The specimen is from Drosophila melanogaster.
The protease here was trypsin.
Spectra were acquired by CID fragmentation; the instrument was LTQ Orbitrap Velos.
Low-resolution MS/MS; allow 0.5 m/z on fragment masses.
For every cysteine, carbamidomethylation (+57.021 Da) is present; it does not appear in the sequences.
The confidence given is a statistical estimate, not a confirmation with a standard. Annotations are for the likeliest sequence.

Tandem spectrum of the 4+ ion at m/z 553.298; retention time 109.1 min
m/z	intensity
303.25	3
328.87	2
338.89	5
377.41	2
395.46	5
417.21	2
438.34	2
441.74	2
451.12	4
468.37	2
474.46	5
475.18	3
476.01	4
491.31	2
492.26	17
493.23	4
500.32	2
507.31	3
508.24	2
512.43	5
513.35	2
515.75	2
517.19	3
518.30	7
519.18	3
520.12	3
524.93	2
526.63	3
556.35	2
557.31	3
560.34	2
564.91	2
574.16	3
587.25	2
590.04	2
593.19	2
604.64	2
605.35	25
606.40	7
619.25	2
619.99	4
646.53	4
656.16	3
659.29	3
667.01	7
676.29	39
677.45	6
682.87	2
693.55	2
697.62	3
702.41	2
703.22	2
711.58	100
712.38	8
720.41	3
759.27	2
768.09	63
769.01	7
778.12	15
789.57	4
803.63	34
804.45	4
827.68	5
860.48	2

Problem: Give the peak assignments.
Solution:
b13++	711.58
b14++	768.09
y6	676.29
b15++	803.63
y5	605.35
y4	492.26
y14++	778.12
y5 isotope	606.40
y6 isotope	677.45
y4 isotope	493.23
y7	789.57
b5	557.31
y8	860.48

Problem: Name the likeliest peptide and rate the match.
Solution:
1. RGTLEVDELHSLALALDTEK - confident, 99%

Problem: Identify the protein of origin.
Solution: Ferritin light chain (Fer2LCH, Q9VA83), residues 134 to 153.

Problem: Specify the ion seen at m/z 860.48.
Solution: mz=860.48; ion=y8; description=the last 8 residues (ALALDTEK), charge 1+

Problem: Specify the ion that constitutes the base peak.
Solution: The annotation at m/z 711.58 is b13++, which stands for the first 13 residues (RGTLEVDELHSLA), charge 2+.